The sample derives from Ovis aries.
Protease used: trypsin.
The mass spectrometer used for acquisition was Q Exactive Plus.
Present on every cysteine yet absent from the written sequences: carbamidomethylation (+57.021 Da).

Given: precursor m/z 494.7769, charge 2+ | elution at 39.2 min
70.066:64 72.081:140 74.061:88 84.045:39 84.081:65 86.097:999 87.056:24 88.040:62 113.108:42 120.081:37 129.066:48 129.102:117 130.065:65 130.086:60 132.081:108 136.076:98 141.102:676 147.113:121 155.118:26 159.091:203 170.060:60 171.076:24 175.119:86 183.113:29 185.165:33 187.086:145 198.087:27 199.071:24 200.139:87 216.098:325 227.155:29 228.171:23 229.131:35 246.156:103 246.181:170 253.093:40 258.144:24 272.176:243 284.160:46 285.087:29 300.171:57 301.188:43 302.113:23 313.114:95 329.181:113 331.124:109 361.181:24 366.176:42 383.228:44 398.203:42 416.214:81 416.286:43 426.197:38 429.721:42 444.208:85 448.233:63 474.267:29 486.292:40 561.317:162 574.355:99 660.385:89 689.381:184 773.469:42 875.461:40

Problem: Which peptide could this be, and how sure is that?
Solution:
1. LWDGTGIVK (prob. 99%)

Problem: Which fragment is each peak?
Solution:
| m/z | ion |
|---|---|
| 72.081 | imm. V |
| 74.061 | imm. T |
| 84.081 | imm. K-NH3 |
| 86.097 | imm. L/I |
| 88.040 | imm. D |
| 129.102 | y1-H2O |
| 130.086 | y1-NH3 |
| 147.113 | y1 |
| 159.091 | imm. W |
| 198.087 | int. GTG-H2O |
| 216.098 | int. GTG |
| 228.171 | y2-H2O |
| 246.181 | y2 |
| 272.176 | a2 |
| 300.171 | b2 |
| 329.181 | int. GTGI |
| 331.124 | int. DGTG |
| 416.286 | y4 |
| 429.721 | y8-NH3++ |
| 574.355 | y6 |
| 689.381 | y7 |
| 875.461 | y8 |

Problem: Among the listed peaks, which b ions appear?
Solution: b2.